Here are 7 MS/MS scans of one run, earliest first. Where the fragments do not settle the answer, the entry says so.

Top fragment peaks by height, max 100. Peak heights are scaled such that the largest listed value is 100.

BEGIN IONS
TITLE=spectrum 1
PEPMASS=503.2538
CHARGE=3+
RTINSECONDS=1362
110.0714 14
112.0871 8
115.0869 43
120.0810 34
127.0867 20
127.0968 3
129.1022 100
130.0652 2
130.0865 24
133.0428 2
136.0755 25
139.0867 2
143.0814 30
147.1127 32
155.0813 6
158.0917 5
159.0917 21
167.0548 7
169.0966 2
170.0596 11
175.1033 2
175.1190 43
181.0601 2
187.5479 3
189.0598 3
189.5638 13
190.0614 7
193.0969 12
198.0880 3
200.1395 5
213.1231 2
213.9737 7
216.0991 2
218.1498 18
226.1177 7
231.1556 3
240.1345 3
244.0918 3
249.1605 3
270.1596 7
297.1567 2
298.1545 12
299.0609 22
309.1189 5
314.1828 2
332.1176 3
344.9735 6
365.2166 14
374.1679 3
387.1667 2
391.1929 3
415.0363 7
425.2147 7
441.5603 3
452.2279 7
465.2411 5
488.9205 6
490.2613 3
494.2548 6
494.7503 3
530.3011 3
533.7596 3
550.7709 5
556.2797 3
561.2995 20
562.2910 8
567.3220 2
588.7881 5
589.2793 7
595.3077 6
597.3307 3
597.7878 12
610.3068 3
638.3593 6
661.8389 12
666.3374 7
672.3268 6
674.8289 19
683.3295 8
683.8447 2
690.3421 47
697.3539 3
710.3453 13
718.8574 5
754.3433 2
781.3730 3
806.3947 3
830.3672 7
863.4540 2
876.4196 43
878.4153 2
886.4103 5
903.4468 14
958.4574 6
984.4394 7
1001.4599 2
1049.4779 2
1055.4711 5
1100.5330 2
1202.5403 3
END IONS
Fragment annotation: y1 147.1127, y2 218.1498, y3 365.2166, y4 494.2548, y5 595.3077, y5^2 298.1545, y6 666.3374, y7 781.3730, y7^2 391.1929, y9^2 533.7596, y10^2 597.7878, y11^2 683.3295, y12^2 718.8574, b2 143.0814, b3 314.1828, y1-18 129.1022, y1-17 130.0865, y2-18 200.1395, y9-17 1049.4779, y10-18^2 588.7881, y10-17^2 589.2793, y11-17^2 674.8289, b3-17 297.1567, b4-17 425.2147, b6-17 710.3453, b12-18^2 672.3268, a2 115.0869, imm(R-17) 112.0871, imm(F) 120.0810
Suggested sequence: AAK[Carbamyl]QREDATEFAK, strong
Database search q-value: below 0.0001
Organism: Dreissena polymorpha

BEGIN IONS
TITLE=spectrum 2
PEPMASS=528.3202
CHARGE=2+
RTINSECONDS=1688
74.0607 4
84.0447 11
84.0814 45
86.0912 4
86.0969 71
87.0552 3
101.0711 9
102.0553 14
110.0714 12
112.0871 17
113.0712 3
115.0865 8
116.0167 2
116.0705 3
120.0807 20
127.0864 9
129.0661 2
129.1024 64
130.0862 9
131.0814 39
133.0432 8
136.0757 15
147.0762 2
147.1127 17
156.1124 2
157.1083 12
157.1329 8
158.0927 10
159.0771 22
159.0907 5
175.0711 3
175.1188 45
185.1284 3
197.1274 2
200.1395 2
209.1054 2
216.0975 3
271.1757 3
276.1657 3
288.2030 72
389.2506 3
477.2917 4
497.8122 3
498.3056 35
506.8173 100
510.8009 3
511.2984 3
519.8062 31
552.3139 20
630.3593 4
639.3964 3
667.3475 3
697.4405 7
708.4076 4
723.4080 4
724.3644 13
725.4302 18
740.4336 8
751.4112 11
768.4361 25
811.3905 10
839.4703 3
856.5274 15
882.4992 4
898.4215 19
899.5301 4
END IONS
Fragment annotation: y1 175.1188, y2 288.2030, y7 899.5301, b5 639.3964, b6 768.4361, y1-18 157.1083, y1-17 158.0927, y2-17 271.1757, y7-17 882.4992, b6-17 751.4112, precursor-17^2 519.8062, imm(T) 74.0607, imm(E-18) 84.0447, imm(L/I) 86.0969, imm(E) 102.0553, imm(R-17) 112.0871
Suggested sequence: RPK[Carbamyl]TLELR, strong
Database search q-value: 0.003
Organism: Dreissena polymorpha

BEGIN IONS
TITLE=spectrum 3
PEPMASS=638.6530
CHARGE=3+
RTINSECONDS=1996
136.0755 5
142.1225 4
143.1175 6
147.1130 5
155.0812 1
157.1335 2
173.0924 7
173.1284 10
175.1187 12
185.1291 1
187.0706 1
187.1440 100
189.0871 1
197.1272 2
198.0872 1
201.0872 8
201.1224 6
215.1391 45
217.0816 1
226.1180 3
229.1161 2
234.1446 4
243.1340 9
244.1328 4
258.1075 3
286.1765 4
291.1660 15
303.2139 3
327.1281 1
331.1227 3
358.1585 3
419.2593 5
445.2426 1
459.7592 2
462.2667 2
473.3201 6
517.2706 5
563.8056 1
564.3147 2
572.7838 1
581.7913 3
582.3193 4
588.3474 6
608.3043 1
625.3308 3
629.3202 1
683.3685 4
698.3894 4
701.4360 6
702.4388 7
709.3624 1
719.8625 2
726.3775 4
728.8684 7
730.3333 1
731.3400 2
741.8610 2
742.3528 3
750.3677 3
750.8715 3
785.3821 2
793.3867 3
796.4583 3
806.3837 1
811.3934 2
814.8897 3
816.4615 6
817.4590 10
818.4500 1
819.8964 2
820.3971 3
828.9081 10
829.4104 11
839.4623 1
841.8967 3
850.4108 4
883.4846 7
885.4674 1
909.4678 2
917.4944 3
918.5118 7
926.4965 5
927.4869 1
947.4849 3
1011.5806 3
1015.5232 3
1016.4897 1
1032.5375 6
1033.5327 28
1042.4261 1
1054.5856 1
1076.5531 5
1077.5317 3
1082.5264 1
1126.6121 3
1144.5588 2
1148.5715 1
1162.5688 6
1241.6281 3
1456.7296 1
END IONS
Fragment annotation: nothing assigned
Suggested sequence: no reliable match

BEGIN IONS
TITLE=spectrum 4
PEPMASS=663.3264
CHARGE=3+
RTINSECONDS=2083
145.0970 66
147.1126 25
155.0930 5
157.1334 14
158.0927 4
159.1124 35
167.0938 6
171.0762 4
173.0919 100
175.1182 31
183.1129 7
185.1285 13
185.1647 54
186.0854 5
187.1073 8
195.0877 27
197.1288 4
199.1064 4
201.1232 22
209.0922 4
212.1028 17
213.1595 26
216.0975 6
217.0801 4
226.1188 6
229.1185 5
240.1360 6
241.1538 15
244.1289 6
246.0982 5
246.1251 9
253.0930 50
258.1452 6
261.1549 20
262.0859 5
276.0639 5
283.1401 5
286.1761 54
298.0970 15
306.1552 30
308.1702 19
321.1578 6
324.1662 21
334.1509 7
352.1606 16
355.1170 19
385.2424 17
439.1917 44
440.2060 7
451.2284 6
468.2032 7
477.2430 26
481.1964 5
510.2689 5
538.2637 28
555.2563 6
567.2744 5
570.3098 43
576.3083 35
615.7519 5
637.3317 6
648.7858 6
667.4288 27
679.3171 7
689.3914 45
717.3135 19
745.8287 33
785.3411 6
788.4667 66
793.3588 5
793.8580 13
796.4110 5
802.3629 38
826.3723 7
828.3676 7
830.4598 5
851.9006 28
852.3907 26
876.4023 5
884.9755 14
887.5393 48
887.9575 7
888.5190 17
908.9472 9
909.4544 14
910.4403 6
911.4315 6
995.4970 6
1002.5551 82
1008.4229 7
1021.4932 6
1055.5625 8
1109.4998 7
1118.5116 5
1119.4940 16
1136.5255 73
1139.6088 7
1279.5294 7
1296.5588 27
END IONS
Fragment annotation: y1 147.1126, y2 261.1549, y11 1136.5255, y12 1296.5588, y12^2 648.7858, y13^2 717.3135, y14^2 745.8287, y15^2 802.3629, y16^2 851.9006, b2 173.0919, b3 286.1761, b4 385.2424, y2-17 244.1289, y11-18 1118.5116, y11-17 1119.4940, y12-17 1279.5294, y15-18^2 793.3588, y15-17^2 793.8580, a2 145.0970, internal-GSL-18 240.1360, internal-GSL 258.1452, internal-IGH 308.1702, internal-GHC[Carbamidomethyl] 355.1170, internal-IGHC[Carbamidomethyl] 468.2032
Suggested sequence: TAIVIGHC[Carbamidomethyl]PEGGQQGSLNK plus a sodium ion in place of a proton (+21.982 Da), site not determined, strong
Organism: Dreissena polymorpha

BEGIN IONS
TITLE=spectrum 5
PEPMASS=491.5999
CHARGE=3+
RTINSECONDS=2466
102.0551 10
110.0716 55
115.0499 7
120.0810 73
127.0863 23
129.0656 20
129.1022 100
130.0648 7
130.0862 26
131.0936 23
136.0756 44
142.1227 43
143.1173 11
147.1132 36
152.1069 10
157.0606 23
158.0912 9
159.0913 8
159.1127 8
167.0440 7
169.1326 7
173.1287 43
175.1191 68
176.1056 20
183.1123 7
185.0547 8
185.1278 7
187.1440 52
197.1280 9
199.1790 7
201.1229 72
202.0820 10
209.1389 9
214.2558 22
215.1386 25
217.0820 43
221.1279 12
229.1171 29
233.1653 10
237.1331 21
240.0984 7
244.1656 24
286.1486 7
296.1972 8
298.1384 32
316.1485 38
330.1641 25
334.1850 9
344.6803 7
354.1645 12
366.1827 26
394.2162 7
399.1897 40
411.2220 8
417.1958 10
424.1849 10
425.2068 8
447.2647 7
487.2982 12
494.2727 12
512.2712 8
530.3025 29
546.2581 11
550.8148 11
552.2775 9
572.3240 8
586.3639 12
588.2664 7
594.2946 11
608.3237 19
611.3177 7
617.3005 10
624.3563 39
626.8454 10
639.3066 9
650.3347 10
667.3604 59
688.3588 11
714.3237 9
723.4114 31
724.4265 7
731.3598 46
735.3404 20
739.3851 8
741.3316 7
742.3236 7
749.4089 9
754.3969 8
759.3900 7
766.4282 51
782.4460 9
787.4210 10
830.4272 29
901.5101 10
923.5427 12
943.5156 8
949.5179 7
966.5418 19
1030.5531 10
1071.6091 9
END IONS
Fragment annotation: y1 175.1191, y3 447.2647, y4 594.2946, y5 731.3598, y5^2 366.1827, y6 830.4272, y7 943.5156, y8 1030.5531, y9^2 572.3240, b2 215.1386, b3 330.1641, y1-17 158.0912, y4-64 530.3025, y5-64 667.3604, y5-17 714.3237, y5-64^2 334.1850, y6-64 766.4282, y8-64 966.5418, b2-18 197.1280, b5-18 512.2712, b7-18 724.4265, a2 187.1440, internal-DLS-18 298.1384, internal-DLS 316.1485, internal-TDLS 417.1958, imm(H) 110.0716
Suggested sequence: ITDLSIVHM[Oxidation]K[Carbamyl]TR, strong
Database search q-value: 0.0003
Organism: Dreissena polymorpha

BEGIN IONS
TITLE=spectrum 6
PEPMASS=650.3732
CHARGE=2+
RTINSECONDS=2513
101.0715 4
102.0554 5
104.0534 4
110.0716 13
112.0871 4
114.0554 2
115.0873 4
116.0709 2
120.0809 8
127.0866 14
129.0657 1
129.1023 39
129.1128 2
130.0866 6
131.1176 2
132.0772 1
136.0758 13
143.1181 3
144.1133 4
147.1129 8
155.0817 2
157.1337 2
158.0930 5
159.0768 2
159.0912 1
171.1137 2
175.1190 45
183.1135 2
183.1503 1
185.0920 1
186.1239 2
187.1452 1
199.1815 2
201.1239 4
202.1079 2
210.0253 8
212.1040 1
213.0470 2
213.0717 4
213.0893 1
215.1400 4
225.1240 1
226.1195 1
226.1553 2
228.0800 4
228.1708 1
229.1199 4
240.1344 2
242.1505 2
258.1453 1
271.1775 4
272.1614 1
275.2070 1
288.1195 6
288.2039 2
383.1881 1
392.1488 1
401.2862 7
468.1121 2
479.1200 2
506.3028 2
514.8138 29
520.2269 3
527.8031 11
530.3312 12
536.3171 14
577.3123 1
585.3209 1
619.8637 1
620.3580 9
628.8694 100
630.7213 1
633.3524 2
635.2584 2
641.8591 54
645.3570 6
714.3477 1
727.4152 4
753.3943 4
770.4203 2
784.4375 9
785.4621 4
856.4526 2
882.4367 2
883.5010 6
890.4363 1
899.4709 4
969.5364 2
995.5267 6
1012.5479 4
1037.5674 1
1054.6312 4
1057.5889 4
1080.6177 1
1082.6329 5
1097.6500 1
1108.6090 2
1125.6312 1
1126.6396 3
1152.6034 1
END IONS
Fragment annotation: y1 175.1190, y2 288.2039, y3 401.2862, y4 530.3312, y5 645.3570, y8^2 536.3171, b2 229.1199, b6 770.4203, b7 899.4709, b8 1012.5479, b9 1125.6312, y1-17 158.0930, y2-17 271.1775, y6-17 784.4375, y7-17 883.5010, y8-17^2 527.8031, y9-17^2 585.3209, b3-17 383.1881, b6-17 753.3943, b7-17 882.4367, b8-17 995.5267, b9-17 1108.6090, a2 201.1239, precursor-17^2 641.8591, imm(E) 102.0554, imm(R-17) 112.0871, imm(R) 129.1128
Suggested sequence: LDK[Carbamyl]VRDELIR, moderate; or [Carbamyl]-LDKVRDELIR, very weak
Organism: Dreissena polymorpha

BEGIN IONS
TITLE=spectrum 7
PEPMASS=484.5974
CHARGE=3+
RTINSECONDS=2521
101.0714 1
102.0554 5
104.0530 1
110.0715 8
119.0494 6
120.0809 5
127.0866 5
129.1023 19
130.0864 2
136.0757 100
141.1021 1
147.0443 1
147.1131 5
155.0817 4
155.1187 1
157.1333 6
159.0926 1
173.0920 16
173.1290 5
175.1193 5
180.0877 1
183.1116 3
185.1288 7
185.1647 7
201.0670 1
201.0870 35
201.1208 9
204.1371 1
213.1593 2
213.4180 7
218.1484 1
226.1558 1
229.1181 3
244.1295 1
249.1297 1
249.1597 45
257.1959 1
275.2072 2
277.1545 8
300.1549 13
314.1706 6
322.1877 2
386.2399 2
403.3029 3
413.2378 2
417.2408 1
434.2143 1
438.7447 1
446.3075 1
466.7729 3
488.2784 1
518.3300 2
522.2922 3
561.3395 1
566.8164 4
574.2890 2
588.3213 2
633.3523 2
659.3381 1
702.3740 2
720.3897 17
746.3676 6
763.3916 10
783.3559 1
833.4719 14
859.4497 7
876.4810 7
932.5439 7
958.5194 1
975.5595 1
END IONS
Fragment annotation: y1 147.1131, y2 275.2072, y3 403.3029, y4 518.3300, y5 633.3523, y6 720.3897, y7 833.4719, y7^2 417.2408, y8 932.5439, y8^2 466.7729, y10^2 566.8164, y1-18 129.1023, y1-17 130.0864, y2-18 257.1959, y6-18 702.3740, y9-18^2 522.2922, internal-AEV 300.1549, internal-LAE 314.1706, internal-LAEV 413.2378, imm(E) 102.0554, imm(Y) 136.0757
Suggested sequence: [Carbamyl]-YLAEVLSDDKKK, very weak; or YLAEVLSDDK[Carbamyl]KK, very weak

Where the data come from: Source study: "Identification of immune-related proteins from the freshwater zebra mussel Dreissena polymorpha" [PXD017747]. Origin (species): Dreissena polymorpha. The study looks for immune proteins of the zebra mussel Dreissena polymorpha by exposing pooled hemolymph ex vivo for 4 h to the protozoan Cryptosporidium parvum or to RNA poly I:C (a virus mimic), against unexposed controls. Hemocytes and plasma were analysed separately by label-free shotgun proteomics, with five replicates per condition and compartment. Cleaved with trypsin. Spectra were acquired on Q Exactive HF.